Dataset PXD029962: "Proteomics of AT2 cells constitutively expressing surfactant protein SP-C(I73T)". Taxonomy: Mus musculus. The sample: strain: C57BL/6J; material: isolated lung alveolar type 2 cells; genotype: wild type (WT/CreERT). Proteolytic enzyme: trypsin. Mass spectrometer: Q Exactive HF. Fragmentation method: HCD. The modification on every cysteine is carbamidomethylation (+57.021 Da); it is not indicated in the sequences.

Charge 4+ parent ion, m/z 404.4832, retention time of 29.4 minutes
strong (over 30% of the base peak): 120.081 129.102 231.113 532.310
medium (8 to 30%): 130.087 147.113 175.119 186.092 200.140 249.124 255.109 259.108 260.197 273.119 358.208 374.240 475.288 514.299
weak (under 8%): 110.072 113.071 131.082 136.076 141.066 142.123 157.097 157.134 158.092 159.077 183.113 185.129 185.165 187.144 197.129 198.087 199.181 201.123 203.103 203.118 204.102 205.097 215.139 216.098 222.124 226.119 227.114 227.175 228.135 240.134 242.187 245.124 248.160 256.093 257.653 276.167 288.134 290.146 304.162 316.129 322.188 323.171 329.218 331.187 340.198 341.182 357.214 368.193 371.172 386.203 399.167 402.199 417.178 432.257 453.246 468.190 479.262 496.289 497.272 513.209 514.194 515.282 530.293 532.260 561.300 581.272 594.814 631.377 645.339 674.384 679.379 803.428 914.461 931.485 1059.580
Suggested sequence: VILTEKQELEKER
Match confidence: highly likely, 90%
Other candidates: none
Chemical formula: C70H123N19O24 | Precursor mass error: +3.0 ppm | Cleavages seen: 10 of 12 | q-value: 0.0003 | From protein: Dynein axonemal heavy chain 5 (Dnah5, Q8VHE6) | Protein's organism: Mus musculus
Peak identities: 158.09: y1-NH3+, 175.12: y1+, 185.17: a2+, 304.16: y2+, 323.17: y10++++, 432.26: y3+, 530.29: y8++, 561.30: y4+, 594.81: y9++, 645.34: y10++, 674.38: y5+, 803.43: y6+, 914.46: y7-NH3+, 931.49: y7+, 1059.58: y8+